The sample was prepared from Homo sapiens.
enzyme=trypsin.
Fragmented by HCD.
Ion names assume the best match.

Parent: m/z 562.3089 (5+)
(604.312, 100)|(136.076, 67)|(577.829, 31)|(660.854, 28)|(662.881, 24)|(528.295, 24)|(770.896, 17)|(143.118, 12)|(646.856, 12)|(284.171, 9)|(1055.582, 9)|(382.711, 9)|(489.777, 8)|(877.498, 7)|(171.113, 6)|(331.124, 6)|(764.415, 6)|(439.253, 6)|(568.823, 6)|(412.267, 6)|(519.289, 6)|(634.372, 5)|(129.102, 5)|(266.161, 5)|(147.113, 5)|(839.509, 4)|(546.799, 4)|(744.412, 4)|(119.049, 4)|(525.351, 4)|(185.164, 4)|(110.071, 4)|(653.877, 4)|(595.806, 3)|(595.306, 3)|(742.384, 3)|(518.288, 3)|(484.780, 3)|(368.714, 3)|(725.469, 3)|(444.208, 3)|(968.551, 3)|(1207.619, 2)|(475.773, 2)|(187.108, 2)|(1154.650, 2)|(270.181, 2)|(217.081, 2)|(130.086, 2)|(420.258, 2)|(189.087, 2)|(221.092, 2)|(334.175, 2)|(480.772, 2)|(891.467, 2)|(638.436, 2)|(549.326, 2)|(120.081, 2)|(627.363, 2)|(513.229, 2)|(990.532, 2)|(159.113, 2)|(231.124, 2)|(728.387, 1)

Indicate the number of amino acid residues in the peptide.
26 amino acid residues.

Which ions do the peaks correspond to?
110.071: H immonium; 129.102: y1-H2O; 130.086: y1-NH3; 136.076: Y immonium; 143.118: int GI-CO; 147.113: y1; 159.113: int VS-CO; 171.113: int GI; 187.108: int VS; 189.087: int SE-CO; 217.081: int SE; 221.092: int YG; 266.161: y2-H2O; 270.181: int GIV; 284.171: y2; 331.124: int SEN; 334.175: int IYG; 382.711: b7^2; 412.267: y3; 420.258: y7^2; 439.253: b8^2; 444.208: int ENSL; 475.773: y8-H2O^2; 480.772: b9-H2O^2; 484.780: y8^2; 489.777: b9^2; 518.288: b10^2; 519.289: y9-H2O^2; 525.351: y4; 528.295: y9^2; 546.799: b11^2; 568.823: y10-H2O^2; 577.829: y10^2; 595.306: b12-H2O^2; 595.806: b12-H2O^2+i; 604.312: b12^2; 627.363: b6; 634.372: y11^2; 638.436: y5; 653.877: y12-H2O^2; 660.854: b13^2; 662.881: y12^2; 725.469: y6; 742.384: b14^2; 744.412: y13^2; 764.415: b7; 770.896: b15^2; 839.509: y7; 877.498: b8; 968.551: y8; 1055.582: y9; 1154.650: y10; 1207.619: b12

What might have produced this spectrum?
NLRVGSHITGGDIYGIVSENSLIKHK
Certainty: 99%

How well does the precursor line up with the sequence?
The calculated m/z equals 562.3091; accordingly, the error equals -0.3 ppm.